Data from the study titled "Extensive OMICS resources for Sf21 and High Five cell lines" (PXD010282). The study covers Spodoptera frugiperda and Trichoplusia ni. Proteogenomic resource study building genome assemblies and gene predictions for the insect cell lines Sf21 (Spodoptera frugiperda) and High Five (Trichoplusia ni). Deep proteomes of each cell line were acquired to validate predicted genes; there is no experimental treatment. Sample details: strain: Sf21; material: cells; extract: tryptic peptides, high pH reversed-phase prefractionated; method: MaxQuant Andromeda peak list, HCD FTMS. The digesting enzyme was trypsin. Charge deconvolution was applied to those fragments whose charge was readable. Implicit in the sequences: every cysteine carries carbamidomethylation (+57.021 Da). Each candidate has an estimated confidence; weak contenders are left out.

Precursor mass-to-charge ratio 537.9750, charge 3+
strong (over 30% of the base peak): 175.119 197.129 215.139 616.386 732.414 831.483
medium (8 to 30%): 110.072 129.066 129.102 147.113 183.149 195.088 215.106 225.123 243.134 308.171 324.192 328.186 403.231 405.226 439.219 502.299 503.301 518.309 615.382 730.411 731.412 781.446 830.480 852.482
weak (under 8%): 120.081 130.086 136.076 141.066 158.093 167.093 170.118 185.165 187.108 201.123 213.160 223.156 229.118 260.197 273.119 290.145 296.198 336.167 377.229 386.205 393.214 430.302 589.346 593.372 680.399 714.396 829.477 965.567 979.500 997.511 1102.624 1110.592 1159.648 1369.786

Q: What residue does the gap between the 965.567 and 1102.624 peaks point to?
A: The peaks are 137.057 apart, matching histidine (H) with residue mass 137.059.

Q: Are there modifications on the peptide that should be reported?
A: No, there is none to report.

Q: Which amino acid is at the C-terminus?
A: Lysine, written K.

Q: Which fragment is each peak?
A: 147.113 (y1), 260.197 (y2), 430.302 (y4), 593.372 (y5), 680.399 (y6), 781.446 (y7), 852.482 (y8), 965.567 (y9), 1102.624 (y10), 1159.648 (y11), 1369.786 (y13), 243.134 (b2), 129.102 (y1-18), 130.086 (y1-17), 225.123 (b2-18), 215.139 (a2), 308.171 (internal-LGH), 405.226 (internal-PLGH), 518.309 (internal-PLGHI), 589.346 (internal-PLGHIA), 110.072 (imm. H), 136.076 (imm. Y)

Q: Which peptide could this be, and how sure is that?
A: ELPLGHIATSYGLLK
P(correct): 99%

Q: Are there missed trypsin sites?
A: Count: 0.

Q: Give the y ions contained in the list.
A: y1, y2, y4, y5, y6, y7, y8, y9, y10, y11 and y13.